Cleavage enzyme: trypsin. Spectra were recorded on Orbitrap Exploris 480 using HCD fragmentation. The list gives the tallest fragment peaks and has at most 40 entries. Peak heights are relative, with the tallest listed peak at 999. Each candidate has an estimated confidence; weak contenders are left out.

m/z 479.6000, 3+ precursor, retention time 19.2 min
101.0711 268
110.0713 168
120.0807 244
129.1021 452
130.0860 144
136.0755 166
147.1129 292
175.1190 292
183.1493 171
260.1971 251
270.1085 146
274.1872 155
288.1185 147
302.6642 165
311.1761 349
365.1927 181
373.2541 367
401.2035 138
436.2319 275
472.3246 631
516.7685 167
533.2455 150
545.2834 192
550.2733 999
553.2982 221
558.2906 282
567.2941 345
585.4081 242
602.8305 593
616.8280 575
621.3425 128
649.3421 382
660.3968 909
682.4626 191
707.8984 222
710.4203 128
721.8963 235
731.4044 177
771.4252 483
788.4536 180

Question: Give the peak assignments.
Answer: {"101.0711": "imm(Q)", "110.0713": "imm(H)", "129.1021": "y1-H2O+", "130.0860": "y1-NH3+", "147.1129": "y1+", "260.1971": "y2+", "270.1085": "internal GTE-H2O", "288.1185": "internal GTE", "365.1927": "b3+", "401.2035": "internal GTEI", "436.2319": "b4+", "533.2455": "b5-NH3+", "550.2733": "b5+", "621.3425": "a6+", "649.3421": "b6+", "660.3968": "y6+", "771.4252": "y7-NH3+", "788.4536": "y7+"}

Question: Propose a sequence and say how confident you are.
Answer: NLHANVQGTEILK
Estimated confidence: high, 99%
Probably co-isolated: ELGRHRPGETVPLVVVR (4+), giving y1+ 175.1190, y2+ 274.1872, y3+ 373.2541, y4+ 472.3246, y5+ 585.4081, y6+ 682.4626